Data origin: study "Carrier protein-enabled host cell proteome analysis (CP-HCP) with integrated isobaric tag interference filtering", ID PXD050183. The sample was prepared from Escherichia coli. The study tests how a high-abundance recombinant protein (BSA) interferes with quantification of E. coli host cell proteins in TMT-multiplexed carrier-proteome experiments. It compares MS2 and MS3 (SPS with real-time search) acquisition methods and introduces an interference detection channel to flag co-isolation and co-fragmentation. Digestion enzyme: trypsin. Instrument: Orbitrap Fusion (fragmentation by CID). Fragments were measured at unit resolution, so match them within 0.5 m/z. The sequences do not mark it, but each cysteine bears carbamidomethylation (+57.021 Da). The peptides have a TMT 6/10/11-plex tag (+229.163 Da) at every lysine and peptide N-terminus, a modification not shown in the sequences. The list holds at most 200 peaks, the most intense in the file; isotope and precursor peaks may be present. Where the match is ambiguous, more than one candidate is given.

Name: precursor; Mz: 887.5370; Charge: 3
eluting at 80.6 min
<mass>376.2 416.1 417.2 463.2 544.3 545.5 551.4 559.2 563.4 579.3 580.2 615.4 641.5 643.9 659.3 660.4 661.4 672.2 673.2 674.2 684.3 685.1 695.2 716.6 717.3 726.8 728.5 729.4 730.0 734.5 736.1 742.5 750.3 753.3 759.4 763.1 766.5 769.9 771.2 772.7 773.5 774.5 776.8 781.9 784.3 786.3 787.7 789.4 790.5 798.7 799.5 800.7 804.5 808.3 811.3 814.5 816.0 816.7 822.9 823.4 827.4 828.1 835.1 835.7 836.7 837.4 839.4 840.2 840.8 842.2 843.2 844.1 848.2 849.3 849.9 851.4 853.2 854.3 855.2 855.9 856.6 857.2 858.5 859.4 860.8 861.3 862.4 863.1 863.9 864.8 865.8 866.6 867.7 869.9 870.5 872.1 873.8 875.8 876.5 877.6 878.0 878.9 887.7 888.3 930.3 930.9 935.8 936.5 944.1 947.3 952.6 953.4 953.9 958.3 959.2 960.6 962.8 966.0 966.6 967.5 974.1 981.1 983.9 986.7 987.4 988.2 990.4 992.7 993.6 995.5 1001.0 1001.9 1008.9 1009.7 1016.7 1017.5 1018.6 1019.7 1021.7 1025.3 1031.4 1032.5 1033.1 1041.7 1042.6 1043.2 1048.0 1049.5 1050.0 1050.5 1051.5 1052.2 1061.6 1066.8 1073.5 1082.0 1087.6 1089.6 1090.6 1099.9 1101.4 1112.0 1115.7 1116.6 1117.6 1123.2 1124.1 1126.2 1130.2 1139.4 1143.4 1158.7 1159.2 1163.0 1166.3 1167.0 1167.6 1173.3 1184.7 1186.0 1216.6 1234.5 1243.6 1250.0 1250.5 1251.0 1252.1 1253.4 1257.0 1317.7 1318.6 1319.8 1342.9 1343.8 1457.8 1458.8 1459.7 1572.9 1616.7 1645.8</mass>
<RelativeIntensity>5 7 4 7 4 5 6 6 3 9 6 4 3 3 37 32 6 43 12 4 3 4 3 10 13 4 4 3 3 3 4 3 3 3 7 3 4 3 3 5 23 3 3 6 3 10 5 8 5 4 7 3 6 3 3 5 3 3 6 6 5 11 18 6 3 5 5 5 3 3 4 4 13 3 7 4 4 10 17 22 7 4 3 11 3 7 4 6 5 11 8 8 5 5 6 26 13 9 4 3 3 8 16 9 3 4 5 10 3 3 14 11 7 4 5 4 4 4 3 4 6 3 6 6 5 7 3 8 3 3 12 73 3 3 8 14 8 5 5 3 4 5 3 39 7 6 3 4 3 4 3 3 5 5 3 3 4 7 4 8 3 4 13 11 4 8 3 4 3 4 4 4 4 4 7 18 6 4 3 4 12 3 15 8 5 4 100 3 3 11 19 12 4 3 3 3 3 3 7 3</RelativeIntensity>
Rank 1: VSYPIYHIDN(deam)IVKPVSK
Assignment confidence: possible
Could also be: VSYPIYHIDNIVKPVSK with an M+1 precursor, unlikely
Neutral mass: 2659.589 Da
Fragment matches for the first candidate: 376.2 (y1); 463.2 (y2); 1016.7 (y5); 1115.7 (y6); 672.2 (y8²⁺); 786.3 (y10²⁺); 855.2 (y11²⁺); 936.5 (y12²⁺); 1041.7 (y14²⁺); 1167.0 (y16²⁺); 579.3 (b3); 789.4 (b5); 952.6 (b6); 1089.6 (b7); 1317.7 (b9); 717.3 (b10²⁺); 773.5 (b11²⁺); 1001.9 (b13²⁺); 659.3 (y4 or b9²⁺); 790.5 (b5 iso1); 953.4 (b6 iso1); 1090.6 (b7 iso1); 1116.6 (y6 iso1)